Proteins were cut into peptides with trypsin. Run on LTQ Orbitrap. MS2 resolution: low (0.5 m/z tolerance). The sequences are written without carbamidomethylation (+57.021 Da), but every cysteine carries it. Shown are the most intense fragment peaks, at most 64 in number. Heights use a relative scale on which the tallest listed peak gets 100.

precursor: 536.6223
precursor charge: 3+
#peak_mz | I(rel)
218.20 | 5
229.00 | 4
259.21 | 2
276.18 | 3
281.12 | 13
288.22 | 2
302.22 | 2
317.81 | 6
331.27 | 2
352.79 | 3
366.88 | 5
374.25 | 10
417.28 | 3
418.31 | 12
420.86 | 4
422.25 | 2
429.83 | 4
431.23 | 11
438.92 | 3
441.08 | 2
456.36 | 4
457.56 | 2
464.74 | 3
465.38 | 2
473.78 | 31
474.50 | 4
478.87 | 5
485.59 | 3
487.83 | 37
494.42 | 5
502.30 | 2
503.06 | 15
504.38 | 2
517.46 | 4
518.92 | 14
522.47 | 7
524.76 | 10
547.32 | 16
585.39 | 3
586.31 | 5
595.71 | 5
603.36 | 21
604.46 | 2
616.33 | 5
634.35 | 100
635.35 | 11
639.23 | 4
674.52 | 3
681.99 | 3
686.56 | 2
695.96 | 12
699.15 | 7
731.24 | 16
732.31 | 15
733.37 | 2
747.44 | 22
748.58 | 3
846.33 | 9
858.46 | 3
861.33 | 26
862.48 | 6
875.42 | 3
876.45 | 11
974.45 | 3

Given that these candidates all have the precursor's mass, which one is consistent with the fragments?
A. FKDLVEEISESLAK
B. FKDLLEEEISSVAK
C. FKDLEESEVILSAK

It is A, FKDLVEEISESLAK. Tally of matched b and y ions: 25 for A, 12 for B and 9 for C.

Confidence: 99%
Marked peaks: 634.35 = y6 | 487.83 = b8(2+) or y13(3+) | 861.33 = b7 | 747.44 = y7 | 603.36 = b5 | 547.32 = y5 | 731.24 = y13(2+) or b13(2+) | 503.06 = y9(2+) | 418.31 = y4 | 695.96 = b12(2+) | 876.45 = y8 | 635.35 = y6 iso1 | 431.23 = b7(2+) | 374.25 = y7(2+) | 862.48 = b7 iso1 | 218.20 = y2 | 616.33 = y6-18 | 586.31 = b5-17 | 276.18 = b2 | 438.92 = y8(2+) | 974.45 = b8 | 585.39 = b5-18 | 748.58 = y7 iso1 | 302.22 = b5(2+) | 604.46 = b5 iso1 | 504.38 = b4 | 331.27 = y3